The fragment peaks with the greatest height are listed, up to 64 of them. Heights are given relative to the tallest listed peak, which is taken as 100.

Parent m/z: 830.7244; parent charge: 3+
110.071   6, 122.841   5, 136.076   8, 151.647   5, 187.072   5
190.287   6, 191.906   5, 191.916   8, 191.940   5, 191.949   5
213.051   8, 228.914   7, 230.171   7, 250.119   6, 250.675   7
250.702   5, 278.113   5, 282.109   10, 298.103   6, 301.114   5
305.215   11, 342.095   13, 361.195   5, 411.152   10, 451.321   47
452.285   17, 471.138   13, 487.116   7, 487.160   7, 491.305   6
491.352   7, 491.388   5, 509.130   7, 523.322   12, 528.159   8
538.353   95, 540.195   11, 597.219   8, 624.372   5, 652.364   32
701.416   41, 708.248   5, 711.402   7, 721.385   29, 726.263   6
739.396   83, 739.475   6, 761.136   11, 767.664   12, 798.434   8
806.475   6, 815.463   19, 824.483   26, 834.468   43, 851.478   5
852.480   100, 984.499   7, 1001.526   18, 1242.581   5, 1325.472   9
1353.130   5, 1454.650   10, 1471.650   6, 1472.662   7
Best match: (+304.21)-FAESLPS(+79.97)DEEGENYSK(+304.21)
Assignment confidence: 0.99
PTMs: a TMTpro tag on the N-terminus, phosphorylation on S7 and a TMTpro tag on K16
Elemental formula: C93[13C]14H163N20[15N]4O41P
Calculated monoisotopic mass: 2489.1496 Da
Error: +0.7 ppm
Explained intensity: 69%
Cleavages seen: 10 of 15
Organism: Mus musculus
Measured neutral mass: 2489.151 Da
Order taken from the database: P6-E10, G11-E12
Peak identities: 136.076 Y immonium, 187.072 int. EG, 250.119 int. NY-CO, 278.113 int. NY, 301.114 int. GEN, 305.215 intact tag, 451.321 y1, 452.285 b1, 509.130 int. PS(+79.97)DE, 523.322 b2, 538.353 y2, 624.372 a3, 652.364 b3, 701.416 y3, 711.402 a4, 721.385 b4-H2O, 739.396 b4, 798.434 y4-NH3, 815.463 y4, 824.483 a5, 834.468 b5-H2O, 852.480 b5, 984.499 y6-NH3, 1001.526 y6, 1242.581 y8-NH3

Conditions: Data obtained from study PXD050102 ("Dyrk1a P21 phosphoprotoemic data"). Sample: Mus musculus. Protein cleavage by trypsin. The instrument in this experiment was Orbitrap Fusion; ions were fragmented by HCD.